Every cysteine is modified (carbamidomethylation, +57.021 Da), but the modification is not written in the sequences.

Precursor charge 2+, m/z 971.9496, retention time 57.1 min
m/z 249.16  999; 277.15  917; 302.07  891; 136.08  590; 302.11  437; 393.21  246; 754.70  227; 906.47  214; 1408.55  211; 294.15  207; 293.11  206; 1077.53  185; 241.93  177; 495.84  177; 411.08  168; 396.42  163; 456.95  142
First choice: IYINCEEDGVTQQVM[Oxidation]K (highly likely, 90%)
Formula: C81H131N21O30S2 | Theoretical neutral mass: 1941.8812 Da | Precursor mass error: +1.8 ppm | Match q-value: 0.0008
Assigned peaks:
ion	m/z
y2	294.15
y3	393.21
y8	906.47
b2	277.15
a2	249.16
Imm-Y	136.08

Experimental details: Derived from Arabidopsis thaliana. Recorded for this sample: strain: Columbia-0; genotype: wild type. Proteolysis: trypsin. Mass spectrometer: Q Exactive HF. Fragmentation method: HCD.